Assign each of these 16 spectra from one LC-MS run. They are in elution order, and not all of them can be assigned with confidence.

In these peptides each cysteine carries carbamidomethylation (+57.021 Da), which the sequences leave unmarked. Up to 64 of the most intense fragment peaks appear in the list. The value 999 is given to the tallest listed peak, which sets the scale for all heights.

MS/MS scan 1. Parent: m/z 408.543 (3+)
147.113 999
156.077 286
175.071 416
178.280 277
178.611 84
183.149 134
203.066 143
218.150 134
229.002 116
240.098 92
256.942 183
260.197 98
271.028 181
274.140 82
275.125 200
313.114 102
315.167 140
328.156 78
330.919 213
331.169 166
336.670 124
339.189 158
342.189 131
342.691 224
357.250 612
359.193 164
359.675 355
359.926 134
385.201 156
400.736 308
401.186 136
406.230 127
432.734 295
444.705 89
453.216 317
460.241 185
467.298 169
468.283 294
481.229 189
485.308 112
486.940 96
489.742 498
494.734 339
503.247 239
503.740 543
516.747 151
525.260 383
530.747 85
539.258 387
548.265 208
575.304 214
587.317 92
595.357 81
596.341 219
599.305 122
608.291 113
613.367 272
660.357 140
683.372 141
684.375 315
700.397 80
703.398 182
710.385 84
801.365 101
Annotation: 147.11: y1 +K, 218.15: y2 +A, 406.23: y4 +ST, 608.29: y6 +SD, 178.61: b2^2+ +(carb)-RR, 453.22: b7^2+, 503.74: b8^2+ +T, 539.26: b9^2+ +A, 503.25: y5-18, 339.19: b2-17, 599.31: b4-17, 801.37: b6-17, 401.19: b6-17^2+, 444.71: b7-17^2+, 494.73: b8-18^2+, 530.75: b9-17^2+
Rank 1: (carb)-RRPYSDSTAK
P(correct): 0.85
Other possibilities: other - 0.15
Elemental formula: C50H82N18O18 | Monoisotopic mass: 1222.6054 Da | Backbone bonds with an ion: 6 of 9

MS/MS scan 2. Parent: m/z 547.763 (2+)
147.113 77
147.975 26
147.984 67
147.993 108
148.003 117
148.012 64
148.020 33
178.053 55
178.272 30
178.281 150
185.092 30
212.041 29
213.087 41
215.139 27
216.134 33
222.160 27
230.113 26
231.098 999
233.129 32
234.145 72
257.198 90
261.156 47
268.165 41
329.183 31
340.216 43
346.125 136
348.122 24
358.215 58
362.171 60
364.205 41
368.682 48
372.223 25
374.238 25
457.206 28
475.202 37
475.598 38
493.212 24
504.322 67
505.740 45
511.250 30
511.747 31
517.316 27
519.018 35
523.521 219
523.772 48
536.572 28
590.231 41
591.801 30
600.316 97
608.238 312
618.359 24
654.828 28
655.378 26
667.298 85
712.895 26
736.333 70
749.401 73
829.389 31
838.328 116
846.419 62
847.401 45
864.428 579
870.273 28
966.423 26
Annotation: 231.10: y2 +PD, 346.13: y3 +D, 838.33: y7, 966.42: y8 +K, 257.20: b2 +KK, 517.32: b4 +PY, 618.36: b5 +T, 749.40: b6 +M, 864.43: b7 +D, 213.09: y2-18, 475.20: y8-17^2+, 846.42: b7-18, 847.40: b7-17, 348.12: TMD internal, 362.17: PYT internal, 493.21: PYTM internal, 608.24: PYTMD internal
Rank 1: KKPYTMDPD
P(correct): 0.99
Elemental formula: C48H75N11O16S | Monoisotopic mass: 1093.5114 Da | Backbone bonds with an ion: 6 of 8

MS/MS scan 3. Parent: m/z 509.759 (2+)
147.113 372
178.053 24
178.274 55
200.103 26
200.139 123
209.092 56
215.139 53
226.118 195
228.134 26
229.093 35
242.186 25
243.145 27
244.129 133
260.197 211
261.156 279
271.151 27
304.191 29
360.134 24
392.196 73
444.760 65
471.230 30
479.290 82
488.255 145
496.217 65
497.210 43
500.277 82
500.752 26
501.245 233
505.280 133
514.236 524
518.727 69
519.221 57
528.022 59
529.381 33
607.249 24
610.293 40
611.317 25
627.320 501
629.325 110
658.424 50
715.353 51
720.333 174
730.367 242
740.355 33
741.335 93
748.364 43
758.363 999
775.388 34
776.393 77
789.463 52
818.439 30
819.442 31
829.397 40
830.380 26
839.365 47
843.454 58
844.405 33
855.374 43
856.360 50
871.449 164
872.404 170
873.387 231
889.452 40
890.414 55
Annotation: 147.11: y1 +K, 261.16: y2 +N, 392.20: y3 +M, 505.28: y4 +L, 748.36: y7 +GAD, 271.15: b2 +(carb)-AR, 514.24: b5 +GAD, 627.32: b6 +L, 758.36: b7 +M, 872.40: b8 +N, 243.15: y2-18, 244.13: y2-17, 488.26: y4-17, 497.21: b5-17, 610.29: b6-17, 740.36: b7-18, 741.34: b7-17, 855.37: b8-17, 730.37: a7, 844.41: a8, 500.75: precursor-18^2+, 501.25: precursor-17^2+
Rank 1: (carb)-ARGADLMNK
P(correct): 0.85
Other possibilities: other - 0.15
Elemental formula: C40H71N15O14S | Monoisotopic mass: 1017.5026 Da | Backbone bonds with an ion: 5 of 8

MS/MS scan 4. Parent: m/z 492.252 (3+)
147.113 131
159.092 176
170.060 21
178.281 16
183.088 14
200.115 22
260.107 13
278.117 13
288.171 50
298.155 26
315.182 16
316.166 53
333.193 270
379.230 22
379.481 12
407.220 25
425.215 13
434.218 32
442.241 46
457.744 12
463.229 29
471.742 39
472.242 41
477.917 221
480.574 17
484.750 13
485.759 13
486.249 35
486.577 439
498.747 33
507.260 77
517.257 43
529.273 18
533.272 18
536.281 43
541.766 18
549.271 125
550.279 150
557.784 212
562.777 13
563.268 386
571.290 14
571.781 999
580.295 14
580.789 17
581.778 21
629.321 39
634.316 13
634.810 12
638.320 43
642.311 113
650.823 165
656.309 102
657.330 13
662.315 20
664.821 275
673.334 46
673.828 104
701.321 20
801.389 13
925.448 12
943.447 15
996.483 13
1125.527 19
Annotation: 147.11: y1 +K, 333.19: y2 +W, 533.27: y4 +AE, 662.32: y5 +E, 517.26: y8^2+ +SQR, 581.78: y9^2+ +E, 638.32: y10^2+ +L, 200.12: b1 +(carb)-R, 442.24: b3 +LE, 529.27: b4 +S, 657.33: b5 +Q, 407.22: b6^2+ +R, 471.74: b7^2+ +E, 507.26: b8^2+ +A, 571.78: b9^2+ +E, 664.82: b10^2+ +W, 315.18: y2-18, 316.17: y2-17, 801.39: y6-17, 629.32: y10-18^2+, 425.22: b3-17, 925.45: b7-17, 463.23: b7-17^2+, 996.48: b8-17, 498.75: b8-17^2+, 1125.53: b9-17, 562.78: b9-18^2+, 563.27: b9-17^2+, 656.31: b10-17^2+, 486.25: precursor-18^3+, 486.58: precursor-17^3+, 159.09: Imm-W, 472.24: b7^2+ iso1
Rank 1: (carb)-RLESQREAEWK
P(correct): 0.85
Other possibilities: other - 0.15
Elemental formula: C62H99N21O21 | Monoisotopic mass: 1473.7324 Da | Backbone bonds with an ion: 10 of 10

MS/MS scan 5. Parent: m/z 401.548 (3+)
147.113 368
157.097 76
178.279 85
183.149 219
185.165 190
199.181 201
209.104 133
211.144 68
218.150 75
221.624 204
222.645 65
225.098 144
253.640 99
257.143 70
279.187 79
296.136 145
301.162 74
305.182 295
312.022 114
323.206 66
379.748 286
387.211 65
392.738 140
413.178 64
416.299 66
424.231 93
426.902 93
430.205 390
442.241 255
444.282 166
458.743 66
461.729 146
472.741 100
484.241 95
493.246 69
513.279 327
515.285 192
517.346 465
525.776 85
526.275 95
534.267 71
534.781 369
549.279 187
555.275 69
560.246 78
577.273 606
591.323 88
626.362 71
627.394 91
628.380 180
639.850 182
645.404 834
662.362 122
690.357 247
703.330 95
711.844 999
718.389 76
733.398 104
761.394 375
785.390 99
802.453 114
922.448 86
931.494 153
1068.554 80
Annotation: 147.11: y1 +K, 218.15: y2 +A, 305.18: y3 +S, 442.24: y4 +H, 221.62: y4^2+, 513.28: y5 +A, 257.14: y5^2+, 626.36: y6 +L, 301.16: b2 +(carb)-TR, 430.21: b3 +E, 577.27: b4 +F, 690.36: b5 +L, 761.39: b6 +A, 493.25: b8^2+ +HS, 424.23: y4-18, 413.18: b3-17, 560.25: b4-17, 484.24: b8-18^2+, 549.28: a4, 662.36: a5, 733.40: a6, 296.14: AHS internal
Rank 1: (carb)-TREFLAHSAK
P(correct): 0.80
Other possibilities: other - 0.20

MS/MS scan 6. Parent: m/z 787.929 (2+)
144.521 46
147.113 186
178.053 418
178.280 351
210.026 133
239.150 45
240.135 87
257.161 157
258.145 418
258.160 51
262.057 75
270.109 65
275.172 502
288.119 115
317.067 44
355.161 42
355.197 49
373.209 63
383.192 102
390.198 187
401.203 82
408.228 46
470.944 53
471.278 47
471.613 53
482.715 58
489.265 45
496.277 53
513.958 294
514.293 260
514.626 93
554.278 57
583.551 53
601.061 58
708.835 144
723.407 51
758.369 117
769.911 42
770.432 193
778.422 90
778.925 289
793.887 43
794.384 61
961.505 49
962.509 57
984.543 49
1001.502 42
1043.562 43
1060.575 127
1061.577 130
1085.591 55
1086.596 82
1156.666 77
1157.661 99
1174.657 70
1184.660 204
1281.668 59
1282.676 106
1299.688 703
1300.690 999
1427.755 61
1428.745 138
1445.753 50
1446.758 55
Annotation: 147.11: y1 +K, 275.17: y2 +Q, 390.20: y3 +D, 489.27: y4 +V, 961.51: y8, 1060.58: y9 +V, 288.12: b3 +EGT, 401.20: b4 +L, 514.29: b5 +I, 984.54: b9, 1085.59: b10 +T, 1184.66: b11 +V, 1299.69: b12 +D, 1427.76: b13 +Q, 257.16: y2-18, 258.15: y2-17, 270.11: b3-18, 383.19: b4-18, 496.28: b5-18, 1281.67: b12-18, 1282.68: b12-17, 373.21: a4, 1156.67: a11, 778.42: precursor-18^2+, 778.93: precursor-17^2+, 962.51: y8 iso1, 1061.58: y9 iso1, 1086.60: b10 iso1, 1157.66: a11 iso1, 1300.69: b12 iso1
Rank 1: EGTLIVRQSTVDQK as its M+1 isotope
P(correct): 0.99
Elemental formula: C66H116N20O24 | Monoisotopic mass: 1572.8471 Da | Backbone bonds with an ion: 9 of 13

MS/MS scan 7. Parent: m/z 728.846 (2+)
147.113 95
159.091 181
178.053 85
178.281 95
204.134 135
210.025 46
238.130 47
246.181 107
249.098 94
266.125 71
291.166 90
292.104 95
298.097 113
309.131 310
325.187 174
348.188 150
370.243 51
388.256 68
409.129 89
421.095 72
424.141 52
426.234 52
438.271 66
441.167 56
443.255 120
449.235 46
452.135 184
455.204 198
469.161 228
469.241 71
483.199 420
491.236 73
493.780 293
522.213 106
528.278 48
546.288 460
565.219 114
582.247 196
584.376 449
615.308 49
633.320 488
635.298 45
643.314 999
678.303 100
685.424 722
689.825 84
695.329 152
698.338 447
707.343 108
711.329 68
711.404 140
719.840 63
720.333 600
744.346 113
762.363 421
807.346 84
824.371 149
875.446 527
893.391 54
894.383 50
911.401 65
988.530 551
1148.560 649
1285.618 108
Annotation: 147.11: y1 +K, 204.13: y2 +G, 291.17: y3 +S, 348.19: y4 +G, 449.24: y5 +T, 546.29: y6 +P, 633.32: y7 +S, 762.36: y8 +E, 875.45: y9 +L, 988.53: y10 +L, 1148.56: y11 +C, 1285.62: y12 +H, 643.31: y12^2+, 309.13: b2 +(carb)-QH, 469.16: b3 +C, 582.25: b4 +L, 695.33: b5 +L, 824.37: b6 +E, 911.40: b7 +S, 528.28: y6-18, 615.31: y7-18, 744.35: y8-18, 292.10: b2-17, 452.14: b3-17, 565.22: b4-17, 678.30: b5-17, 807.35: b6-17, 893.39: b7-18, 894.38: b7-17, 441.17: a3, 719.84: precursor-18^2+, 720.33: precursor-17^2+, 298.10: HC internal
Rank 1: (carb)-QHCLLESPTGSGK
P(correct): 0.45
Other possibilities: other - 0.55

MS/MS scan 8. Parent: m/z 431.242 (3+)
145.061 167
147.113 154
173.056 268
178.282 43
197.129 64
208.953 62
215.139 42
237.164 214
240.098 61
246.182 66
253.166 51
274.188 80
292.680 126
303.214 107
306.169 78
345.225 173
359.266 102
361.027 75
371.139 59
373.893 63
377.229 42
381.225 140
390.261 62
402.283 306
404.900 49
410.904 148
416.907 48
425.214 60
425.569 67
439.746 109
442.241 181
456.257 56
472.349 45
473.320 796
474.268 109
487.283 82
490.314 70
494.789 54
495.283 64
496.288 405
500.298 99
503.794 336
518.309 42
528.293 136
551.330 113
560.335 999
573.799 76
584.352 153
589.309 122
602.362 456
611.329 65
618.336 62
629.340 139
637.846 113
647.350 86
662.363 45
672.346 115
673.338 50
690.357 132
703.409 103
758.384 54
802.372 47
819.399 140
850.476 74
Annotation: 147.11: y1 +K, 303.21: y2 +R, 402.28: y3 +V, 473.32: y4 +A, 237.16: y4^2+, 602.36: y5 +E, 703.41: y6 +T, 850.48: y7 +F, 503.79: y8^2+ +R, 560.34: y9^2+ +I, 373.89: y9^3+, 173.06: b1 +(carb)-E, 442.24: b3 +IR, 589.31: b4 +F, 690.36: b5 +T, 819.40: b6 +E, 584.35: y5-18, 292.68: y5-18^2+, 494.79: y8-18^2+, 495.28: y8-17^2+, 551.33: y9-18^2+, 425.21: b3-17, 672.35: b5-18, 802.37: b6-17, 145.06: a1, 662.36: a5, 425.57: precursor-17^3+, 456.26: EAVR internal, 518.31: IRFT internal
Rank 1: (carb)-EIRFTEAVRK
P(correct): 0.90
Elemental formula: C56H94N18O17 | Monoisotopic mass: 1290.7044 Da | Backbone bonds with an ion: 9 of 9

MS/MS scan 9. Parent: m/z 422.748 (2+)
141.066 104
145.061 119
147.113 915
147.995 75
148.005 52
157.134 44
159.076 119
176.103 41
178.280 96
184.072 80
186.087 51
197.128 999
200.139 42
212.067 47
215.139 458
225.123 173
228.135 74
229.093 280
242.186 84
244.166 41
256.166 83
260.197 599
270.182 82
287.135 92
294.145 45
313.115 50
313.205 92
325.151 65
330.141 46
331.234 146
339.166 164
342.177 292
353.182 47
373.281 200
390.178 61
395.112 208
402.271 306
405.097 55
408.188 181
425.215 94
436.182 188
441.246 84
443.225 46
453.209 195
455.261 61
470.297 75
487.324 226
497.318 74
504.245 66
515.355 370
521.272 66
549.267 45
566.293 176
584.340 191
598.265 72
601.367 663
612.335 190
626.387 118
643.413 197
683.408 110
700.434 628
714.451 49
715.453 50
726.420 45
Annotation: 147.11: y1 +K, 260.20: y2 +I, 331.23: y3 +A, 402.27: y4 +A, 515.36: y5 +L, 643.41: y6 +Q, 700.43: y7 +G, 145.06: b1 +(carb)-T, 330.14: b3 +GQ, 443.23: b4 +L, 242.19: y2-18, 626.39: y6-17, 683.41: y7-17, 184.07: b2-18, 313.12: b3-17, 425.22: b4-18, 256.17: LAA internal
Rank 1: (carb)-TGQLAAIK
P(correct): 0.85
Other possibilities: other - 0.15
Elemental formula: C36H65N11O12 | Monoisotopic mass: 843.4814 Da | Backbone bonds with an ion: 7 of 7

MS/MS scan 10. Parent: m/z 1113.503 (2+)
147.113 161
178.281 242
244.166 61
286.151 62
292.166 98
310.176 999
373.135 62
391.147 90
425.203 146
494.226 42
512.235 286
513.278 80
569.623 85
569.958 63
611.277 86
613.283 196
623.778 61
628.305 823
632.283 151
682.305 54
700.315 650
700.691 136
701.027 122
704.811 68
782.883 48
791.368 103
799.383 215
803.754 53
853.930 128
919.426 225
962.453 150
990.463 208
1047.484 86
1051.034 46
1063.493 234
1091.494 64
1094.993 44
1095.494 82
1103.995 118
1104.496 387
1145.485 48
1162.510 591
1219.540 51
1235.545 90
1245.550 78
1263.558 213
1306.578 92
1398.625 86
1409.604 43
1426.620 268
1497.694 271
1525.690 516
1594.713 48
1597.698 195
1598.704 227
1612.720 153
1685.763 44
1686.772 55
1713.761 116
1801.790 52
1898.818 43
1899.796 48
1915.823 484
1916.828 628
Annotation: 147.11: y1 +K, 310.18: y2 +Y, 425.20: y3 +D, 512.24: y4 +S, 613.28: y5 +T, 700.32: y6 +S, 799.38: y7 +V, 962.45: y8 +Y, 1063.49: y9 +T, 1235.55: y11 +GD, 1306.58: y12 +A, 1597.70: y14 +YQ, 286.15: b2 +RE, 513.28: b5 +GGI, 628.31: b6 +D, 791.37: b7 +Y, 919.43: b8 +Q, 990.46: b9 +A, 1047.48: b10 +G, 1162.51: b11 +D, 1263.56: b12 +T, 632.28: b12^2+, 1426.62: b13 +Y, 1525.69: b14 +V, 1612.72: b15 +S, 1713.76: b16 +T, 1915.82: b18 +SD, 292.17: y2-18, 494.23: y4-18, 682.31: y6-18, 611.28: b6-17, 1145.49: b11-17, 1245.55: b12-18, 1409.60: b13-17, 704.81: b13-18^2+, 1594.71: b15-18, 1898.82: b18-17, 1398.63: a13, 1497.69: a14, 1104.00: precursor-18^2+, 1104.50: precursor-17^2+, 391.15: STSD internal, 1598.70: y14 iso1, 1916.83: b18 iso1
Rank 1: REGGIDYQAGDTYVSTSDYK as its M+1 isotope
P(correct): 0.99
Elemental formula: C95H141N25O37 | Monoisotopic mass: 2223.9920 Da | Backbone bonds with an ion: 16 of 19

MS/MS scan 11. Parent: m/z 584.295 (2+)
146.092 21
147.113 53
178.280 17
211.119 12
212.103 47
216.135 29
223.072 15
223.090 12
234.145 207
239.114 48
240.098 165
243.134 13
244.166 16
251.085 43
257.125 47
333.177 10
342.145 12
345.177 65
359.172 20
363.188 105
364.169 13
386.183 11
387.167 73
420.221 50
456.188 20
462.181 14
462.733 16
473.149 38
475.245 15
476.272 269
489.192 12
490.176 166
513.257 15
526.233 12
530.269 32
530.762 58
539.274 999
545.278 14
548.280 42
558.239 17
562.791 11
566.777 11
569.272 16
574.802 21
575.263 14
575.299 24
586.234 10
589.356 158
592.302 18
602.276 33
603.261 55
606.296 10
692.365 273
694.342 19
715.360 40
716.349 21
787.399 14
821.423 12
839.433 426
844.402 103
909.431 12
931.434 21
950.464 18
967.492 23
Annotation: nothing assigned
Rank 1: none found

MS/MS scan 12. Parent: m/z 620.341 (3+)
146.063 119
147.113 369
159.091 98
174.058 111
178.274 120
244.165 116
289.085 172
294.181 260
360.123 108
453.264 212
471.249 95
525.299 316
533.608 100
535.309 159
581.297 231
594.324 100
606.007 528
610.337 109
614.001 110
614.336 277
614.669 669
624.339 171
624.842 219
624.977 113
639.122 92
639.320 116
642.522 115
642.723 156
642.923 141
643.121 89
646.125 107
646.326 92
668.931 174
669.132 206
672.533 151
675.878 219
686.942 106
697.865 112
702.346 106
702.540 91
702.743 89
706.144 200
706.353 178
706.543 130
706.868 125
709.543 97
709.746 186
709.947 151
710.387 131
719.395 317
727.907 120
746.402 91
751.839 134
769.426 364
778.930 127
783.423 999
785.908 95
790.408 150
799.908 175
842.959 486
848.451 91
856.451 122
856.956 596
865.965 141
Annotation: 147.11: y1 +K, 294.18: y2 +F, 790.41: y7, 525.30: y14^3+, 535.31: b9^2+, 675.88: b12^2+ +PPS, 719.40: b13^2+ +S, 783.42: b14^2+ +Q, 856.96: b15^2+ +F, 778.93: y14-17^2+, 842.96: y15-18^2+, 710.39: b13-18^2+, 848.45: b15-17^2+, 614.34: precursor-18^3+, 614.67: precursor-17^3+
Rank 1: (carb)-LEVRVVRSSPPSSQFK
P(correct): 0.25
Other possibilities: other - 0.75

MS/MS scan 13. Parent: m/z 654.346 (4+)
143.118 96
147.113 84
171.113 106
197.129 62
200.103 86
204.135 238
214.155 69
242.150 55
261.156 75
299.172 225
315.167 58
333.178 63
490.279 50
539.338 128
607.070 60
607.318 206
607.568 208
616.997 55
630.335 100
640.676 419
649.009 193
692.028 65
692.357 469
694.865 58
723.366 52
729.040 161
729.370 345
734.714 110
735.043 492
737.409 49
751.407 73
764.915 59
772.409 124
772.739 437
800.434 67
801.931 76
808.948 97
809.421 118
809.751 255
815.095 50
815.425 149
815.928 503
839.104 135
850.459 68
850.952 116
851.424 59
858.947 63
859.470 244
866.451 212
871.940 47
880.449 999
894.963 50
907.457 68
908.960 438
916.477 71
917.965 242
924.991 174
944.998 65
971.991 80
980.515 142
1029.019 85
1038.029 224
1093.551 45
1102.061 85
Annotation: 147.11: y1 +K, 261.16: y2 +N, 945.00: y16^2+, 630.34: y16^3+, 980.52: y17^2+ +A, 1038.03: y18^2+ +N(deam), 692.36: y18^3+, 1102.06: y19^2+ +Q, 735.04: y19^3+, 772.74: y20^3+ +I, 815.43: y21^3+ +Q, 839.10: y22^3+ +A, 171.11: b2 +VA, 299.17: b3 +Q, 1029.02: y18-18^2+, 1093.55: y19-17^2+, 143.12: a2, 242.15: AGL internal
Rank 1: VAQIQN(deam)AGLGEFRIRDLNDEINK
P(correct): 0.85
Other possibilities: other - 0.15
Elemental formula: C112H184N34O38 | Monoisotopic mass: 2613.3511 Da | Backbone bonds with an ion: 9 of 22

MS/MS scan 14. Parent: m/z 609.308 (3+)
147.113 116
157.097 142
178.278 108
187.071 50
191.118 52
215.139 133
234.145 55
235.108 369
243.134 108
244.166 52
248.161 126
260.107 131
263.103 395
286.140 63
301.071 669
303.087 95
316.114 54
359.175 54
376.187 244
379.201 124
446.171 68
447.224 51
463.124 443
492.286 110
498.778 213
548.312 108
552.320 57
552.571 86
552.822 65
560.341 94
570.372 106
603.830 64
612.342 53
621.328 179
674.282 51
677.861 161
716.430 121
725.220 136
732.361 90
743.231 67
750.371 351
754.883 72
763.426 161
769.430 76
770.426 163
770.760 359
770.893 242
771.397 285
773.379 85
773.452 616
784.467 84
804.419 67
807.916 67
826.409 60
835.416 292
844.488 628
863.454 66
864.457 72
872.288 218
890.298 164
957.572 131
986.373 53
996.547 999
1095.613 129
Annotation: 147.11: y1 +K, 244.17: y2 +P, 570.37: y5 +IRG, 784.47: y7 +VD, 996.55: y9 +PD, 498.78: y9^2+, 1095.61: y10 +V, 548.31: y10^2+, 612.34: y11^2+ +Q, 677.86: y12^2+ +M, 770.89: y14^2+ +GE, 835.42: y15^2+ +E, 157.10: b1 +(carb)-I, 286.14: b2 +E, 603.83: y11-17^2+, 826.41: y15-18^2+, 316.11: EGE internal, 359.18: MQV internal, 446.17: GEMQ internal, 771.40: y14^2+ iso1
Rank 1: (carb)-IEGEMQVPDVDIRGPK
P(correct): 0.85
Other possibilities: other - 0.15
Elemental formula: C77H128N22O27S | Monoisotopic mass: 1824.9040 Da | Backbone bonds with an ion: 10 of 15

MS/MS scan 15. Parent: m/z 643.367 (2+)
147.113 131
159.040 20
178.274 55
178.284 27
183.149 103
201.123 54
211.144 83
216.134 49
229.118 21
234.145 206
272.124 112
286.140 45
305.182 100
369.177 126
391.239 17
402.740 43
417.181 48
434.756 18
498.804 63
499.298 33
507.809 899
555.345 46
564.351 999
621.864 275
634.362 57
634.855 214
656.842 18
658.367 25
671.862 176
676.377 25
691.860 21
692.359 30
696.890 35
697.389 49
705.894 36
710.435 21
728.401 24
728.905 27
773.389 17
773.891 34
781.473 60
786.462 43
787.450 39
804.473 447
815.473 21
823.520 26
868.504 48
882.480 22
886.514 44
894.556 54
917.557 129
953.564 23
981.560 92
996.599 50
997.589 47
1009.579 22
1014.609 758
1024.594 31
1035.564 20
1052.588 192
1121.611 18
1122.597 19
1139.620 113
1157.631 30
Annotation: 147.11: y1 +K, 234.15: y2 +S, 305.18: y3 +A, 804.47: y7, 402.74: y7^2+, 917.56: y8 +L, 1014.61: y9 +P, 507.81: y9^2+, 564.35: y10^2+ +L, 159.04: b1 +(carb)-D, 272.12: b2 +L, 369.18: b3 +P, 882.48: b7, 981.56: b8 +V, 1052.59: b9 +A, 1139.62: b10 +S, 216.13: y2-18, 786.46: y7-18, 787.45: y7-17, 996.60: y9-18, 997.59: y9-17, 498.80: y9-18^2+, 499.30: y9-17^2+, 555.35: y10-18^2+, 1035.56: b9-17, 1121.61: b10-18, 1122.60: b10-17, 1024.59: a9, 634.36: precursor-18^2+, 634.86: precursor-17^2+, 183.15: LP-28 internal, 211.14: LP internal, 658.37: PRFVAS internal, 710.44: PLPRFV internal
Rank 1: (carb)-DLPLPRFVASK
P(correct): 0.90
Elemental formula: C59H96N16O16 | Monoisotopic mass: 1284.7190 Da | Backbone bonds with an ion: 8 of 10

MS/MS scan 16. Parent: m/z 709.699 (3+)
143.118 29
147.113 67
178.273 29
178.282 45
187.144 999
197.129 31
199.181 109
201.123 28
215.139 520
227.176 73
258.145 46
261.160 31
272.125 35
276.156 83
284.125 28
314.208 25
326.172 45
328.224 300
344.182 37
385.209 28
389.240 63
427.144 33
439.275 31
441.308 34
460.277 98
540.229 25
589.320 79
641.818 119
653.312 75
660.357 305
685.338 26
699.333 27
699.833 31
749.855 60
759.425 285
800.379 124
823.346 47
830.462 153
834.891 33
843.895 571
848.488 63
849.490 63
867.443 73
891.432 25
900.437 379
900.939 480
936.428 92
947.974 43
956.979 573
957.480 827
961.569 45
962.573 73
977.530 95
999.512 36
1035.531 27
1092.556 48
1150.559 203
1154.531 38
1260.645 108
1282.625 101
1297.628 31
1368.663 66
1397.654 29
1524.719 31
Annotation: nothing assigned
Rank 1: none found

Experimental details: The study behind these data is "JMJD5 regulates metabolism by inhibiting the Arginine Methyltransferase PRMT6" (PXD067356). Species listed for the study: Homo sapiens and Mus musculus. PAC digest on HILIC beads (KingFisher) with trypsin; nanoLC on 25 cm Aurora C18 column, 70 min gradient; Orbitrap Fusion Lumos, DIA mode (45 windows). Sample details: genotype: JMJD5 catalytically dead mutant. Proteolytic enzyme: trypsin. Mass spectrometer Orbitrap Fusion Lumos, fragmentation HCD.